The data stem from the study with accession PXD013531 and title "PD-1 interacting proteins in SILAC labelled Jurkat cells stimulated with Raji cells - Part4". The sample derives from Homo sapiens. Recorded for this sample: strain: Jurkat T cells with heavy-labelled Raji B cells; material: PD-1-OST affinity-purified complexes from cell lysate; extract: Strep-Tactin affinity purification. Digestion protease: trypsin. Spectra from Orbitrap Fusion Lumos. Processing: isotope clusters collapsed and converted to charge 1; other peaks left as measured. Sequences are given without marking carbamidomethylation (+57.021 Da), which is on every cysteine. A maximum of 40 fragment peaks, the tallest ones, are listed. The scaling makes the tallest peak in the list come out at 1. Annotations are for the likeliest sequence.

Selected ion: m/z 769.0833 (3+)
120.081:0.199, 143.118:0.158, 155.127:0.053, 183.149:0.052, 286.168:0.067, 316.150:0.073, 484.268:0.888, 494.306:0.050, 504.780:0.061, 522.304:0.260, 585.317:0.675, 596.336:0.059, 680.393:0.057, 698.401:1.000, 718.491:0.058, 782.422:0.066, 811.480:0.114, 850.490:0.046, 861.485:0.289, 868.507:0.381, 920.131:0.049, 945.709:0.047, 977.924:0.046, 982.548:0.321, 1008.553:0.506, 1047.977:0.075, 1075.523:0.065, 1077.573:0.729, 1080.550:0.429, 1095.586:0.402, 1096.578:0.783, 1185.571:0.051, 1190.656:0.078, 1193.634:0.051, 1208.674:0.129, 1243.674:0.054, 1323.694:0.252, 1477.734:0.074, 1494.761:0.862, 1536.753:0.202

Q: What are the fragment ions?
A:
155.13 y1
286.17 y2
484.27 y4
585.32 y5
698.40 y6
811.48 y7
868.51 y8
982.55 y9
522.30 b5
861.49 b8
1008.55 b9
504.78 b9++
1095.59 b10
1208.67 b11
1323.69 b12
1494.76 b14
680.39 y6-H2O
850.49 y8-H2O
1080.55 y10-NH3
1193.63 y11-NH3
1077.57 b10-H2O
1190.66 b11-H2O
1477.73 b14-NH3
143.12 a2
494.31 a5
316.15 int(SID)
120.08 F immonium

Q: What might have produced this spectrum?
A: GITLHPELFSIDNGLLTPTMK(+8.01)
Assignment confidence: 99%

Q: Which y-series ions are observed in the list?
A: y1, y2, y4, y5, y6, y7, y8 and y9.

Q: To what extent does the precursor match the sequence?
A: Using the theoretical m/z of 769.0832, one obtains an error of +0.1 ppm.